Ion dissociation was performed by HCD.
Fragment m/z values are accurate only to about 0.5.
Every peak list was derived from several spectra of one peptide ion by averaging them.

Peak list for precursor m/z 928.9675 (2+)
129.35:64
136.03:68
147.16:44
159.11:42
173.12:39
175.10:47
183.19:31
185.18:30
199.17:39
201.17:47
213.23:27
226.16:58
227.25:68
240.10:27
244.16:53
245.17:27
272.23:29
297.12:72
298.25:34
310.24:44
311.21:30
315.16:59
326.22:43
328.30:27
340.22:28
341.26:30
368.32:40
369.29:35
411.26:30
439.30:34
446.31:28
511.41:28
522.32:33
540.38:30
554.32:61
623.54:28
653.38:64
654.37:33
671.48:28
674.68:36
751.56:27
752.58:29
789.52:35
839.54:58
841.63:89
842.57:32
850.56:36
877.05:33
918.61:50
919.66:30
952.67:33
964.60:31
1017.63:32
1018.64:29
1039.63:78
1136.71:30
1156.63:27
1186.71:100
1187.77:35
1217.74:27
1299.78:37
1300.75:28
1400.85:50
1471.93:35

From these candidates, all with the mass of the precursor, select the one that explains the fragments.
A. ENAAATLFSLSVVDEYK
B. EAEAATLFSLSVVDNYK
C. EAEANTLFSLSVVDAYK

Option A. b and y ions matched in the spectrum: 17 for A, 3 for B and 4 for C.

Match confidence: near certain
Annotation: y10+ 1186.71, y9+ 1039.63, b3-H2O+ 297.12, Y immonium 136.03, y5+ 653.38, y4+ 554.32, b3+ 315.16, b2-H2O+ 226.16, y7+ 839.54, b2+ 244.16, y12+ 1400.85, y2+ 310.24, y1+ 147.16, b4-H2O+ 368.32, y11+ 1299.78, y13+ 1471.93, y10+ isotope 1187.77, y3+ 439.30, y5+ isotope 654.37, y8+ 952.67, b6-H2O+ 540.38, y6+ 752.58, b10+ 1018.64, b7+ 671.48, y11+ isotope 1300.75, y9-H2O++ 511.41